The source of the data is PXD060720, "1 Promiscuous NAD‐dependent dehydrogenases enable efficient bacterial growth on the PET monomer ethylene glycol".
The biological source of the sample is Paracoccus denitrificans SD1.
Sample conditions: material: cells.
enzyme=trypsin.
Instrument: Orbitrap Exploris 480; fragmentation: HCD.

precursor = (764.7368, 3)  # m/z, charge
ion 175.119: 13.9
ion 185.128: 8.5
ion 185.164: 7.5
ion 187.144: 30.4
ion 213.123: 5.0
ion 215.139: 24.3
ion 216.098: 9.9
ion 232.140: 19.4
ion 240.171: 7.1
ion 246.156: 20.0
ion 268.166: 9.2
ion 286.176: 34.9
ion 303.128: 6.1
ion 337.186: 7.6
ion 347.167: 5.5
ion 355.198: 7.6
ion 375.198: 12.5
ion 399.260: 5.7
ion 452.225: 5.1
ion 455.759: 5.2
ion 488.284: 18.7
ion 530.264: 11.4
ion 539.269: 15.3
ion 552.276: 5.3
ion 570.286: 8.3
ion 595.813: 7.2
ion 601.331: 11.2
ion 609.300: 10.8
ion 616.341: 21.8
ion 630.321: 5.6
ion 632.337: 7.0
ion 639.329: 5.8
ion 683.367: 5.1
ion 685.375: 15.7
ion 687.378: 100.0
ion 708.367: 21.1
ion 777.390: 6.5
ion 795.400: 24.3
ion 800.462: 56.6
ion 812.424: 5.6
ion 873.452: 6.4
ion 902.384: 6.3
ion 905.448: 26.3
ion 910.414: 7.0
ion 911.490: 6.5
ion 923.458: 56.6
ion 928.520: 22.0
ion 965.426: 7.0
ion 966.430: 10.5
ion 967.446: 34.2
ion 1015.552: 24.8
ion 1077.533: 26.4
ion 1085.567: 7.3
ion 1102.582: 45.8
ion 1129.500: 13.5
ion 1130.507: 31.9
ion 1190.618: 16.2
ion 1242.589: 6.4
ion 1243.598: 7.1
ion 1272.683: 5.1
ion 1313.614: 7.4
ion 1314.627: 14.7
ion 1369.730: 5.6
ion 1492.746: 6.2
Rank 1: AAETVHVSQPGLSSQIAQLEAR, 99%
Modifications: none; Monoisotopic mass: 2291.1870 Da; Share of listed intensity explained: 67%; Taxon: Paracoccus denitrificans; Order not shown by the fragments: A1-H6
Fragment ions: y1 175.12, y2 246.16, y3 375.20, y4 488.28, y5 616.34, y6 687.38, y7 800.46, y8 928.52, y9 1015.55, y10 1102.58, y12 1272.68, y13 1369.73, y13++ 685.38, b6 609.30, b7 708.37, b8 795.40, b9 923.46, b11 1077.53, b11++ 539.27, b12 1190.62, b12++ 595.81, b13++ 639.33, b15 1492.75, y8-NH3 911.49, y8-H2O++ 455.76, y10-NH3 1085.57, b8-H2O 777.39, b9-H2O 905.45, b11-H2O++ 530.26, b13-H2O++ 630.32, int. IA 185.13, int. SQ 216.10, int. PGL 268.17, int. SSQ 303.13, int. PGLS 355.20, int. HVSQ 452.23, int. PGLSSQ 570.29
Probably co-isolated: TIALYGDYTLADGR, 2+, precursor 764.88. Ions: b2 215.14, y2 232.14, b3 286.18, y3 347.17, b4 399.26, y6 632.34, y9 967.45, y10 1130.51, y11 1243.60, y12 1314.63